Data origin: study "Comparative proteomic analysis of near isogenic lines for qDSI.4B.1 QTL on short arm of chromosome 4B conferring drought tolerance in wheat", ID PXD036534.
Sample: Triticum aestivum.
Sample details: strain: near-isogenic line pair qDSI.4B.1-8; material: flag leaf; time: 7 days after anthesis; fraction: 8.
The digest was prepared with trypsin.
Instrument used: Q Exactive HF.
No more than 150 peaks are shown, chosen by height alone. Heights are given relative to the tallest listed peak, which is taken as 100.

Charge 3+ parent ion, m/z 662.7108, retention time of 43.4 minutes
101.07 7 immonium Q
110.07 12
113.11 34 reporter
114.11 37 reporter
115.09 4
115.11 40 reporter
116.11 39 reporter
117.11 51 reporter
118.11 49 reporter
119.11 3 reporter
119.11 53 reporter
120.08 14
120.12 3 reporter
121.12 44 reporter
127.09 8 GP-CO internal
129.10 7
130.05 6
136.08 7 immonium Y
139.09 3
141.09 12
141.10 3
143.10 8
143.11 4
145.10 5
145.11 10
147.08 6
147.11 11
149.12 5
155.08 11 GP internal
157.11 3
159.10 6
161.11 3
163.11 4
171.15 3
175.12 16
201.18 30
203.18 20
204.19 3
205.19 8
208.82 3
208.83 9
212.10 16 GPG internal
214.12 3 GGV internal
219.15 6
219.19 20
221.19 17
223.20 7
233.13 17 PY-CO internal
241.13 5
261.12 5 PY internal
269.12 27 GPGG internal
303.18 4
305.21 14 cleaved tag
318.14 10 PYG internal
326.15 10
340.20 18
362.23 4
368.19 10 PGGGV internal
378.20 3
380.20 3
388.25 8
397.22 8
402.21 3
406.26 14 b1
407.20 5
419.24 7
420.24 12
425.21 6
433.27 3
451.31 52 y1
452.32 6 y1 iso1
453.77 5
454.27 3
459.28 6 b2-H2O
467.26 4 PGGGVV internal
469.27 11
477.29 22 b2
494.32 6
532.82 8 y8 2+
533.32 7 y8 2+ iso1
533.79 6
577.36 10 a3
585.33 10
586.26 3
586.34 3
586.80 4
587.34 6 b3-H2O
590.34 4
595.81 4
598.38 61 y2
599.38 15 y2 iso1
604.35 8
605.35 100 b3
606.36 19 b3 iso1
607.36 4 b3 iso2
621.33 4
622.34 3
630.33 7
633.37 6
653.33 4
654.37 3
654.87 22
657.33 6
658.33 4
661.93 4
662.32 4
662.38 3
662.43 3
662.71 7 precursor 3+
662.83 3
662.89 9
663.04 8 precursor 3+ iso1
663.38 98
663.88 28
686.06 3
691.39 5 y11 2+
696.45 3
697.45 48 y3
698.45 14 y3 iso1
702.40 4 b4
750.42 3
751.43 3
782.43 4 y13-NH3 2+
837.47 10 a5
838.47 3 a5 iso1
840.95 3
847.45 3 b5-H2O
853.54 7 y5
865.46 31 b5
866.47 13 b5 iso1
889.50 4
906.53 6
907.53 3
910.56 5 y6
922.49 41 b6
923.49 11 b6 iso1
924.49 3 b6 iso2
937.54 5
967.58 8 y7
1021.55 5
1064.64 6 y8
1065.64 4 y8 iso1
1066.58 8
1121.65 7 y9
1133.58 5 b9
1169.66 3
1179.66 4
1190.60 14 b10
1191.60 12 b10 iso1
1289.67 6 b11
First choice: (+304.21)-TAQPYGPGGGVVFK(+304.21) (prob. 0.99)
Modified residues: an iTRAQ 8-plex tag on the N-terminus and an iTRAQ 8-plex tag on K14 | Theoretical neutral mass: 1985.1196 Da | Explained intensity: 61% | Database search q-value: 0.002